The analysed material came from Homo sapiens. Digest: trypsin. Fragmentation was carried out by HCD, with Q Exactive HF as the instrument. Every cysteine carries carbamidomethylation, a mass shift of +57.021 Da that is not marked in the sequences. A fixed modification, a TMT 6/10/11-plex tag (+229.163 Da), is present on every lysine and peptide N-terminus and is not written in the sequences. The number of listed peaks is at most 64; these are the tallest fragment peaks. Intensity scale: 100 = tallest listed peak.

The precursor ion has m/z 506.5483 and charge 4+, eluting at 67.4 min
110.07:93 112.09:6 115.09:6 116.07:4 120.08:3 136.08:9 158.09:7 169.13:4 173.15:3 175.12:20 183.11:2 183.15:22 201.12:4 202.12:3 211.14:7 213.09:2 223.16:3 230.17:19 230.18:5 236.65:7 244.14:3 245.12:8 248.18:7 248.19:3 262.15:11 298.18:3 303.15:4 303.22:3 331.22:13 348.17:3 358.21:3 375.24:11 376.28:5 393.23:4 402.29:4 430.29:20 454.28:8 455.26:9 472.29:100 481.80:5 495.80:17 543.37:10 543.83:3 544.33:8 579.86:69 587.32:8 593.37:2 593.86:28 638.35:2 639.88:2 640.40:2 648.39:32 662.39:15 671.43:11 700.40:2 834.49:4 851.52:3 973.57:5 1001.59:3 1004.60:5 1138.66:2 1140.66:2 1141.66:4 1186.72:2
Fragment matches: 175.12 -> y1 | 262.15 -> y2 | 375.24 -> y3 | 472.29 -> y4 | 236.65 -> y4++ | 587.32 -> y5 | 700.40 -> y6 | 331.22 -> b1 | 430.29 -> b2 | 543.37 -> b3 | 671.43 -> b4 | 834.49 -> b5 | 495.80 -> b6++ | 544.33 -> b7++ | 1186.72 -> b8 | 593.86 -> b8++ | 662.39 -> b9++ | 158.09 -> y1-NH3 | 244.14 -> y2-H2O | 245.12 -> y2-NH3 | 358.21 -> y3-NH3 | 454.28 -> y4-H2O | 455.26 -> y4-NH3 | 973.57 -> b6-NH3 | 303.22 -> a1 | 402.29 -> a2 | 183.11 -> internal IS-H2O | 183.15 -> internal PI-CO | 201.12 -> internal IS | 211.14 -> internal PI | 213.09 -> internal DP | 298.18 -> internal PIS | 110.07 -> imm H | 112.09 -> imm R-NH3 | 136.08 -> imm Y | 230.17 -> tag ion
Putative peptide: TVLQYRPVHIDPISR
Est. probability: 0.99
Formula: C89[13C]4H152N25[15N]O24
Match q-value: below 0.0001
Protein match: RNA-binding protein 12B (RBM12B, Q8IXT5)
Residues: 346-360
Protein's organism: Homo sapiens
Measured neutral mass: 2022.164 Da
Residues the ladder does not order: none